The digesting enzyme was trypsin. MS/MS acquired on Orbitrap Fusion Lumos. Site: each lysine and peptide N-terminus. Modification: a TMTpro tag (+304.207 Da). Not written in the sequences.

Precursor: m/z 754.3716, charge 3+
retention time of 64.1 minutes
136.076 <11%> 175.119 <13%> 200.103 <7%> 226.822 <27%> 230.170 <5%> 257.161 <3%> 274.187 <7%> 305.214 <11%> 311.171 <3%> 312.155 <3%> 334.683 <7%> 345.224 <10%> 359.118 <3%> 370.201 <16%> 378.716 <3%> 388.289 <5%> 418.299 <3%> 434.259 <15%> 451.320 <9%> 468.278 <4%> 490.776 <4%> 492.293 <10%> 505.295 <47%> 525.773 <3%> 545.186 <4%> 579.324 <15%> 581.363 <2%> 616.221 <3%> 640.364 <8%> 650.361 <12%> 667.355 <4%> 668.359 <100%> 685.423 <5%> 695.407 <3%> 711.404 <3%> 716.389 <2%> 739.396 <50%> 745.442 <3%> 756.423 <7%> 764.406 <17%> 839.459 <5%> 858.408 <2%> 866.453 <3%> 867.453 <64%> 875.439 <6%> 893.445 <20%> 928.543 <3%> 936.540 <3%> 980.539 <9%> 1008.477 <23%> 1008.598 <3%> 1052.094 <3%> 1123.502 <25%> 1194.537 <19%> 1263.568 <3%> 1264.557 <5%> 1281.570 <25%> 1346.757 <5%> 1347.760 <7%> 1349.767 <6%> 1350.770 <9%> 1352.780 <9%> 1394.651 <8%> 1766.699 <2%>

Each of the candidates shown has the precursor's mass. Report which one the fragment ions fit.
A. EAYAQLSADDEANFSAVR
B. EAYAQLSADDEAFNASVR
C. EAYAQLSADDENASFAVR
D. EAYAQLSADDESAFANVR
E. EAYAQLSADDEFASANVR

C - EAYAQLSADDENASFAVR. Matches (b and y ions) = 17 for A, 15 for B, 19 for C, 15 for D and 15 for E.

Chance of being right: 0.99
Peak identities: b3 = 668.359; b5 = 867.453; b4 = 739.396; b2 = 505.295; y10 = 1123.502; y12 = 1281.570; y9 = 1008.477; y8 = 893.445; y11 = 1194.537; y7 = 764.406; y5 = 579.324; b1 = 434.259; y1 = 175.119; y6 = 650.361; imm. Y = 136.076; tag ion = 305.214; y3 = 345.224; y4 = 492.293; b6 = 980.539; y13 = 1394.651; a3 = 640.364; y2 = 274.187; int AQ = 200.103; y8-H2O = 875.439; a5 = 839.459; y12-NH3 = 1264.557; int DEN = 359.118; y2-NH3 = 257.161; y12-H2O = 1263.568; a4 = 711.404